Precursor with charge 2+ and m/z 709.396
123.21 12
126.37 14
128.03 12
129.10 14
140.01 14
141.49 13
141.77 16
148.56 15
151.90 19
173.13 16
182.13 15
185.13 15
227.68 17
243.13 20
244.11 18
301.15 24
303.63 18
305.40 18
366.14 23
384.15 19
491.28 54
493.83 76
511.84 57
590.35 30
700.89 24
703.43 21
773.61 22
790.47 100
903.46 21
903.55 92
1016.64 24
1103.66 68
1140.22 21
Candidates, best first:
1. EGQSLLSIVSKEK | very strong, 99%
Modified residues: none | Elemental formula: C61H108N16O22 | Monoisotopic mass: 1416.7824 Da | Intensity explained: 45% | Organism: Flavobacterium johnsoniae | Order taken from the database: E1-Q3, S10-K13
Marked peaks:
129.10  y(1)-H2O
384.15  b(4)-H2O
491.28  y(4)
590.35  y(5)
703.43  y(6)
790.47  y(7)
903.55  y(8)
1016.64  y(9)
1103.66  y(10)

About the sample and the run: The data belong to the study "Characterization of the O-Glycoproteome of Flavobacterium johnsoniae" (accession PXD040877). organism=Flavobacterium johnsoniae UW101. Conditions of this sample: strain: UW101; extract: SDS-PAGE gel bands, trypsin digest. Proteins were cut into peptides with trypsin. Measurements were performed with Orbitrap Fusion Lumos as the instrument.